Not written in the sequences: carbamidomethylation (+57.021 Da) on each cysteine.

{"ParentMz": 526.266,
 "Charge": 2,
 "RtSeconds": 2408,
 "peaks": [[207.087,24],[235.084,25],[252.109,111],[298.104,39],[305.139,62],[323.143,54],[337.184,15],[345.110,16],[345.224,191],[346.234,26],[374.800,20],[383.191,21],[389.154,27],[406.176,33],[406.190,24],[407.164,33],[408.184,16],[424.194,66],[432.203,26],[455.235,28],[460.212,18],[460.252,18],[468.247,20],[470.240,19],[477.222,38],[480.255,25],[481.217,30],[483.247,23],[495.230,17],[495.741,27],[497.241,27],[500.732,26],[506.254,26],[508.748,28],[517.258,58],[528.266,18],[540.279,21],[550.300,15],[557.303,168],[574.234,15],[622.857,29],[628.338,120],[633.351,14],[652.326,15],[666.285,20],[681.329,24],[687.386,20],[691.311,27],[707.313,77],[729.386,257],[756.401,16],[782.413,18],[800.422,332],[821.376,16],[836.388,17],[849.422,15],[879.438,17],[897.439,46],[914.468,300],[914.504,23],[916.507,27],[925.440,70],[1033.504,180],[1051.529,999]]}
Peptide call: HNATAPDLGR
P(correct): 99%
Modified residues: none
Molecular formula: C43H70N16O15
Calculated monoisotopic mass: 1050.5207 Da
Share of listed intensity explained: 73%
Bonds covered: 7 of 9
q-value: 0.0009
Species: Caulobacter vibrioides
Neutral mass: 1050.517 Da
Order taken from the database: L8-R10
What each peak is:
345.224  y3+
460.252  y4+
557.303  y5+
628.338  y6+
729.386  y7+
800.422  y8+
914.468  y9+
252.109  b2+
323.143  b3+
424.194  b4+
495.230  b5+
707.313  b7+
540.279  y5-NH3+
782.413  y8-H2O+
897.439  y9-NH3+
235.084  b2-NH3+
305.139  b3-H2O+
407.164  b4-NH3+
477.222  b5-H2O+
517.258  precursor-H2O++
1051.529  precursor+
383.191  int(PDLG)

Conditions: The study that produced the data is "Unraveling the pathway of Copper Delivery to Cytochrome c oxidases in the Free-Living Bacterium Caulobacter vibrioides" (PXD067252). Sample: Caulobacter vibrioides NA1000. Conditions of this sample: strain: NA1000; material: whole cells. Enzyme: trypsin. What were the spectra measured on? timsTOF Pro.